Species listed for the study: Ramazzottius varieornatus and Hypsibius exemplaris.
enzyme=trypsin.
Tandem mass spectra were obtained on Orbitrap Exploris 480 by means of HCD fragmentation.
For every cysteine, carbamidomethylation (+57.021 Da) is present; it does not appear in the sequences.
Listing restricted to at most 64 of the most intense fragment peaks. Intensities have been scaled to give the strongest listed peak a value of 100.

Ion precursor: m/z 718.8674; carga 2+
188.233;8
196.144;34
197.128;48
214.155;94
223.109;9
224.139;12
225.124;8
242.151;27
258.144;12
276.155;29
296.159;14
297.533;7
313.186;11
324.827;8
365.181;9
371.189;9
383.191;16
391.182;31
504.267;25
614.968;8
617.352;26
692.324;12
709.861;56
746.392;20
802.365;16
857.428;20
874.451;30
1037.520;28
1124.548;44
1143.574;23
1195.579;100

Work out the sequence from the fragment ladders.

With m/z 718.8674 and charge 2+, the precursor has a neutral mass of 1435.720 Da.

In the y series, reading runs from the C-terminus and begins at water plus a proton (19.018):
y2 276.155: +257.137 = a mass that would fit E + K, or R + T
y3 391.182: +115.027 = D
y4 504.267: +113.085 = L/I
y5 617.352: +113.085 = L/I
y6 746.392: +129.040 = E
y7 874.451: +128.059 = Q
y8 1037.520: +163.069 = Y
y9 1124.548: +87.028 = S
y10 1195.579: +71.031 = A
MH+ exceeds the last y ion by 241.15, corresponding to a mass that would fit L/I + Q

The b series goes from the N-terminus, and its starting value is a proton (1.007):
b2 242.151: +241.144 = a mass that would fit L/I + Q
b3 313.186: +71.035 = A

Partial sequence: [241.144 Da]ASYQELLD[257.137 Da]. Each L may be isoleucine.

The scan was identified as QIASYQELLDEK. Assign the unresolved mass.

QI accounts for the 241.144 gap (calc. 241.143).
EK accounts for the 257.137 gap (calc. 257.138).
Its calculated mass is 1435.719 Da, and the precursor gives 1435.720.

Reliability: very high
Assigned peaks: 276.16 is y2 | 391.18 is y3 | 504.27 is y4 | 617.35 is y5 | 746.39 is y6 | 874.45 is y7 | 1037.52 is y8 | 1124.55 is y9 | 1195.58 is y10 | 242.15 is b2 | 313.19 is b3 | 258.14 is y2-H2O | 857.43 is y7-NH3 | 224.14 is b2-H2O | 225.12 is b2-NH3 | 296.16 is b3-NH3 | 383.19 is b4-NH3 | 802.37 is b7-H2O | 1143.57 is b10-H2O | 214.16 is a2 | 709.86 is parent-H2O 2+